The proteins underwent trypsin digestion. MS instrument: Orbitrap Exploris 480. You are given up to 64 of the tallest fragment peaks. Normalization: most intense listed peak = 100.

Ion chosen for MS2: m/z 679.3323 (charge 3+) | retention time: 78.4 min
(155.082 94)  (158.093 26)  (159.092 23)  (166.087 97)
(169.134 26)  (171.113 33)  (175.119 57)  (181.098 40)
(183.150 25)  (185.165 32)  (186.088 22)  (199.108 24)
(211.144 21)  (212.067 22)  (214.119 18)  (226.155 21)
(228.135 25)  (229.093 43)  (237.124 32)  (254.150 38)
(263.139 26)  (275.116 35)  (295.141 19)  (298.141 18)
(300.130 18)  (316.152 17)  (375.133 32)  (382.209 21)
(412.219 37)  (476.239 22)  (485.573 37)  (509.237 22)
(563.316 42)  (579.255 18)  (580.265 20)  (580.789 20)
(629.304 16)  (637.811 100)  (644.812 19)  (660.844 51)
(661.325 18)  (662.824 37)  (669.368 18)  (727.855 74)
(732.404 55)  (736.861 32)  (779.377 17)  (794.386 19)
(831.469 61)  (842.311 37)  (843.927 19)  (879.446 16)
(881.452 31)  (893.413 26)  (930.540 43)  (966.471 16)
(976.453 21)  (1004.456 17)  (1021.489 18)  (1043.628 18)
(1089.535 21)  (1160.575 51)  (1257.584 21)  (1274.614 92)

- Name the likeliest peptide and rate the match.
  1. GPVQNLDDHLANPTVNNAF, near certain

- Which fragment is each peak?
  166.087 [y1]; 237.124 [y2]; 155.082 [b2]; 254.150 [b3]; 382.209 [b4]; 976.453 [b9]; 1089.535 [b10]; 1160.575 [b11]; 580.789 [b11^2]; 1274.614 [b12]; 637.811 [b12^2]; 736.861 [b14^2]; 1257.584 [b12-NH3]; 629.304 [b12-NH3^2]; 727.855 [b14-H2O^2]; 226.155 [a3]; 300.130 [int(NNA)]; 412.219 [int(NPTV)]

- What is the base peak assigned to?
  The peak at m/z 637.811 is the ion b12^2, which here means the first 12 residues (GPVQNLDDHLAN), charge 2+.

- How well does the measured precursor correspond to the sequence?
  Theoretical m/z = 679.3326, thus error = -0.4 ppm.